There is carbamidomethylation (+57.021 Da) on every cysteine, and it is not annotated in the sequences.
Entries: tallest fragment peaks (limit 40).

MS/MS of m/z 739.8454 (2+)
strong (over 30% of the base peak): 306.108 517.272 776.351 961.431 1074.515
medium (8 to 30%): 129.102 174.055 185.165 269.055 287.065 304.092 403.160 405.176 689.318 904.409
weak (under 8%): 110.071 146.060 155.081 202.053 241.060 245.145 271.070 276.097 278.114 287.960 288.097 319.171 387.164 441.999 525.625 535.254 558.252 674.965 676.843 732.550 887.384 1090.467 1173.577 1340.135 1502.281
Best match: MSSVASSVEDPDVR
Probability correct: 60%
Neutral mass: 1477.676 Da
Annotated peaks: 278.114 -> a3; 288.097 -> b3-H2O; 306.108 -> b3; 387.164 -> b4-H2O; 405.176 -> b4; 1074.515 -> y10; 1090.467 -> b11; 1173.577 -> y11

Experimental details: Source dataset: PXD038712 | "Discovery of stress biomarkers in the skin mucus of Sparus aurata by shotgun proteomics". Source organism: Sparus aurata. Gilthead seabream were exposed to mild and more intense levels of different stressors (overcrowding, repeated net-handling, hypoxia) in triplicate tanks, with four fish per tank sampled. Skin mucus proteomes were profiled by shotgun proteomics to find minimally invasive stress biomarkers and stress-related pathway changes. Recorded for this sample: material: skin mucus; treatment: hypoxia. Peptides were produced with trypsin as the protease. Acquisition instrument: Q Exactive.